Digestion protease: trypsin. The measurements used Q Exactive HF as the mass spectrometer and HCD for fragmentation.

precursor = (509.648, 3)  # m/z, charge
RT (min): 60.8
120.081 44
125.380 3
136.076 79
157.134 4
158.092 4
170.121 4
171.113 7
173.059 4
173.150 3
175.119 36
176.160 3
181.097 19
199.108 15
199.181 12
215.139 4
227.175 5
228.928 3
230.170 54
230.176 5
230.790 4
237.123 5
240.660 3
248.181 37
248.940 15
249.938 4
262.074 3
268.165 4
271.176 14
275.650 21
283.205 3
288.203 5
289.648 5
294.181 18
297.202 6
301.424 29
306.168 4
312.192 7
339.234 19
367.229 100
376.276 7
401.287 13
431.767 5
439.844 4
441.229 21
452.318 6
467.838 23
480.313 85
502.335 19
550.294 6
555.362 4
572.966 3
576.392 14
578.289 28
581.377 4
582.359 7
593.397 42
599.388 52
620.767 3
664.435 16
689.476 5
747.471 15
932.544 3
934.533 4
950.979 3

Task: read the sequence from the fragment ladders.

For precursor m/z 509.648 and charge 3+: neutral mass 1525.922 Da.

The y series goes from the C-terminus, and its starting value is water plus a proton (19.018):
y1 175.119: +156.101 = R
y2 288.203: +113.084 = L/I
y3 401.287: +113.084 = L/I
y4 502.335: +101.048 = T
y5 599.388: +97.053 = P
y(n) 934.533: +335.145 = a stretch of undetermined residues
The whole peptide (MH+) lies 592.40 above the last y ion, matching a stretch of undetermined residues

b-ion series, N-terminus onward, starting at 1.007 (a proton):
b1 367.229: +366.222 = H with the terminal +229.16
b2 480.313: +113.084 = L/I
b3 593.397: +113.084 = L/I
b4 664.435: +71.038 = A

Between the cleavages of b 664.435 and y 599.388, by the precursor mass: 264.11 = a gap that fits T + Y (order open)

Combined: [+229.1629]-HLLA<264.11>PTLLR. These steps give only the mass of each gap. Leu and Ile weigh the same, so both are written L.

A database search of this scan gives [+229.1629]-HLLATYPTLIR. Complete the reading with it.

- TY: calculated 264.111, observed 264.11
Its calculated mass is 1525.918 Da, and the precursor gives 1525.922.

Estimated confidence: confident, 99%
Peaks accounted for:
136.08 → imm Y
158.09 → y1-NH3
171.11 → int PT-CO
175.12 → y1
181.10 → int PT-H2O
199.11 → int PT
199.18 → int LL-CO
215.14 → int TL
227.18 → int LL
230.17 → whole tag
240.66 → b2++
271.18 → y2-NH3
288.20 → y2
294.18 → int PTL-H2O
297.20 → b3++
312.19 → int PTL
339.23 → a1
367.23 → b1
401.29 → y3
452.32 → a2
480.31 → b2
502.34 → y4
581.38 → y5-H2O
582.36 → y5-NH3
593.40 → b3
599.39 → y5
664.44 → b4
747.47 → b5-H2O
934.53 → y8